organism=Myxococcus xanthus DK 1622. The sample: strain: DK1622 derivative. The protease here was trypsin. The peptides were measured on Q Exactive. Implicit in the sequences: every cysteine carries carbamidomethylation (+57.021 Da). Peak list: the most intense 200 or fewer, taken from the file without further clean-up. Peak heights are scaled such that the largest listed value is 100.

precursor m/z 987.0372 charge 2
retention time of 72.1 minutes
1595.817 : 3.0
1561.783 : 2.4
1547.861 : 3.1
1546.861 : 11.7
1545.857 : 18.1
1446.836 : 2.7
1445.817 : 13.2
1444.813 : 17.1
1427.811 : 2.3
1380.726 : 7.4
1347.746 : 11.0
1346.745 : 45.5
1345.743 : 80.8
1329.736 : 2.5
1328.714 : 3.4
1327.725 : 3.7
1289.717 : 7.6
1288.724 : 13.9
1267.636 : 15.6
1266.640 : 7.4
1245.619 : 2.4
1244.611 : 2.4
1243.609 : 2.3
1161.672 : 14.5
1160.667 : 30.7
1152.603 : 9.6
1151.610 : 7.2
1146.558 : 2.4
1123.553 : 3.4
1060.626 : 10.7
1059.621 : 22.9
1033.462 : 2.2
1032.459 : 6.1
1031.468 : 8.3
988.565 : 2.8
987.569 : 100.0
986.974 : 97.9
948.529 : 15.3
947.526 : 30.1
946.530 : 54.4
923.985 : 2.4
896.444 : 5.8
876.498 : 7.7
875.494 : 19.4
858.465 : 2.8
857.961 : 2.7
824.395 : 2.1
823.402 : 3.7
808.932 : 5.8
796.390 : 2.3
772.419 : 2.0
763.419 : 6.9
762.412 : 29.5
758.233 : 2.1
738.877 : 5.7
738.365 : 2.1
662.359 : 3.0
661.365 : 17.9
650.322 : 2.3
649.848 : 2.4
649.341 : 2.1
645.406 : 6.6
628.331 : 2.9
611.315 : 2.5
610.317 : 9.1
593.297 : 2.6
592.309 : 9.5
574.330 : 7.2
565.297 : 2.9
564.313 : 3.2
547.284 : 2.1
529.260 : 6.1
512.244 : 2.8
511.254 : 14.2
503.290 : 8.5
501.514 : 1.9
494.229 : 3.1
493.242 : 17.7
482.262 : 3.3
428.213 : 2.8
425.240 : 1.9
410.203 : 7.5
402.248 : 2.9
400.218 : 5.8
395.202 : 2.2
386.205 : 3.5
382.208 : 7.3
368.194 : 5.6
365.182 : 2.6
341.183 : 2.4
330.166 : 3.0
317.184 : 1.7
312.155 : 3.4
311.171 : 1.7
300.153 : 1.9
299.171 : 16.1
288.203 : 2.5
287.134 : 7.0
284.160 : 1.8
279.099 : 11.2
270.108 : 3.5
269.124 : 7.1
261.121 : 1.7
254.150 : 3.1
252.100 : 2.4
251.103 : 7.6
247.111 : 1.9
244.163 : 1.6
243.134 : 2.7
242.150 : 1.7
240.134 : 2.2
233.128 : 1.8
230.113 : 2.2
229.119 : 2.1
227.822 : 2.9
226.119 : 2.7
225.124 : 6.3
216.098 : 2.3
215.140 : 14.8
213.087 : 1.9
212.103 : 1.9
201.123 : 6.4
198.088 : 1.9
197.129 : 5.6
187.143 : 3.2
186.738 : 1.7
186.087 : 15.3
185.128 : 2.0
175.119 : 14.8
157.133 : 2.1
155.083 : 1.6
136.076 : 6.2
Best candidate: ELGQTVGQTIALTSATNLR
Confidence: secure, 99%
Other contenders: nothing close
Modified residues: none
Formula: C83H145N25O30
Calculated mass: 1972.0589 Da
Cleavages seen: 17 of 18
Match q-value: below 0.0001
Neutral mass: 1972.060 Da
Stretches of unproven order: E1-L2
Fragment ions:
ion	m/z
y1	175.119
y2	288.203
y3	402.248
y4	503.290
y5	574.330
y6	661.365
y7	762.412
y8	875.494
y9	946.530
y10	1059.621
y11	1160.667
y12	1288.724
y13	1345.743
y14	1444.813
y15	1545.857
b2	243.134
b3	300.153
b4	428.213
b5	529.260
b6	628.331
y13-H2O	1327.725
b2-H2O	225.124
b4-H2O	410.203
b5-H2O	511.254
b6-H2O	610.317
b8-NH3	796.390
b9-H2O	896.444
a2	215.140
a4	400.218
int. IA-CO	157.133
int. IA	185.128
int. GQ	186.087
int. TN-H2O	198.088
int. TV	201.123
int. QT-H2O	212.103
int. TN	216.098
int. QT	230.113
int. GQT-H2O	269.124
int. GQT	287.134
int. LGQ	299.171
int. GQTV	386.205
b6-H2O+i	611.315
y7+i	763.419
y8+i	876.498
y9+i	947.526
y9+2i	948.529
y10+i	1060.626
y11+i	1161.672
y12+i	1289.717
y13+i	1346.745
y13+2i	1347.746
y14+i	1445.817
y15+i	1546.861
y15+2i	1547.861